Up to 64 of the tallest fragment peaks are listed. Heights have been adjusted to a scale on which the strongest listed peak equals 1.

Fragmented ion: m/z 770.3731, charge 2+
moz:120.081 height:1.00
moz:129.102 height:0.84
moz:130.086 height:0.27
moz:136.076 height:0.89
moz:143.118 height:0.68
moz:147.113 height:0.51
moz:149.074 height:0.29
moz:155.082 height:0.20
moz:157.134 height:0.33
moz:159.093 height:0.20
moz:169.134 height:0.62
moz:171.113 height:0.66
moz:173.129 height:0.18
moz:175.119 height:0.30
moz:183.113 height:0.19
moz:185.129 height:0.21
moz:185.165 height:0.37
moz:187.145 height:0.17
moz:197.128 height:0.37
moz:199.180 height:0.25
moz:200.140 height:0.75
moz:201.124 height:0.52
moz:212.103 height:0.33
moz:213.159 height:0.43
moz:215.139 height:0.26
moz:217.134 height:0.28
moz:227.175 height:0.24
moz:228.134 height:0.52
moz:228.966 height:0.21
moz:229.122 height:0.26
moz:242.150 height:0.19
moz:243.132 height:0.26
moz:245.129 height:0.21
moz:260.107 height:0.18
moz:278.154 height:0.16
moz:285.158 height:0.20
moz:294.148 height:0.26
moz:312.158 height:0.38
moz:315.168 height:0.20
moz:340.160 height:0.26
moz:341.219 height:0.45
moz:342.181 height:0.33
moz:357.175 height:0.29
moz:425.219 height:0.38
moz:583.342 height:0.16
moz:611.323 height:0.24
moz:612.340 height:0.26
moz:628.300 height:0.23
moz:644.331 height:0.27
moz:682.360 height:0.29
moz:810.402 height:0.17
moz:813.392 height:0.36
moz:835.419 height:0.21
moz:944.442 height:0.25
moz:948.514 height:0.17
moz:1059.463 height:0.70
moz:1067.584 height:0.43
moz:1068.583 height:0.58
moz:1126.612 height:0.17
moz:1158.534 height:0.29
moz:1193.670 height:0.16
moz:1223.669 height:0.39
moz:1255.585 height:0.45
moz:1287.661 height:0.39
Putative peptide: VANPVDMMASVFMK
Match probability: 99%
Mods: none
Calculated mass: 1538.7295 Da
Share of listed intensity explained: 35%
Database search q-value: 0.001
Termini: one end was not made by the enzyme
Annotation:
moz:120.081 height:1.00 ion:F immonium
moz:129.102 height:0.84 ion:y1-H2O
moz:130.086 height:0.27 ion:y1-NH3
moz:136.076 height:0.89 ion:?
moz:143.118 height:0.68 ion:a2
moz:147.113 height:0.51 ion:y1
moz:149.074 height:0.29 ion:?
moz:155.082 height:0.20 ion:?
moz:157.134 height:0.33 ion:?
moz:159.093 height:0.20 ion:?
moz:169.134 height:0.62 ion:?
moz:171.113 height:0.66 ion:b2
moz:173.129 height:0.18 ion:?
moz:175.119 height:0.30 ion:?
moz:183.113 height:0.19 ion:?
moz:185.129 height:0.21 ion:?
moz:185.165 height:0.37 ion:?
moz:187.145 height:0.17 ion:?
moz:197.128 height:0.37 ion:?
moz:199.180 height:0.25 ion:?
moz:200.140 height:0.75 ion:?
moz:201.124 height:0.52 ion:?
moz:212.103 height:0.33 ion:?
moz:213.159 height:0.43 ion:?
moz:215.139 height:0.26 ion:?
moz:217.134 height:0.28 ion:?
moz:227.175 height:0.24 ion:?
moz:228.134 height:0.52 ion:?
moz:228.966 height:0.21 ion:?
moz:229.122 height:0.26 ion:?
moz:242.150 height:0.19 ion:?
moz:243.132 height:0.26 ion:?
moz:245.129 height:0.21 ion:?
moz:260.107 height:0.18 ion:?
moz:278.154 height:0.16 ion:y2
moz:285.158 height:0.20 ion:b3
moz:294.148 height:0.26 ion:?
moz:312.158 height:0.38 ion:internal PVD
moz:315.168 height:0.20 ion:?
moz:340.160 height:0.26 ion:?
moz:341.219 height:0.45 ion:?
moz:342.181 height:0.33 ion:?
moz:357.175 height:0.29 ion:?
moz:425.219 height:0.38 ion:y3
moz:583.342 height:0.16 ion:?
moz:611.323 height:0.24 ion:y5
moz:612.340 height:0.26 ion:?
moz:628.300 height:0.23 ion:y11++
moz:644.331 height:0.27 ion:?
moz:682.360 height:0.29 ion:y6
moz:810.402 height:0.17 ion:?
moz:813.392 height:0.36 ion:y7
moz:835.419 height:0.21 ion:?
moz:944.442 height:0.25 ion:y8
moz:948.514 height:0.17 ion:?
moz:1059.463 height:0.70 ion:y9
moz:1067.584 height:0.43 ion:?
moz:1068.583 height:0.58 ion:?
moz:1126.612 height:0.17 ion:?
moz:1158.534 height:0.29 ion:y10
moz:1193.670 height:0.16 ion:?
moz:1223.669 height:0.39 ion:?
moz:1255.585 height:0.45 ion:y11
moz:1287.661 height:0.39 ion:?

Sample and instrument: Recorded for this sample: organism: Metallosphaera javensis; material: whole cells; treatment: none (host monoculture). The sample was digested using trypsin. Fragmentation by HCD; spectra measured on Orbitrap Exploris 480.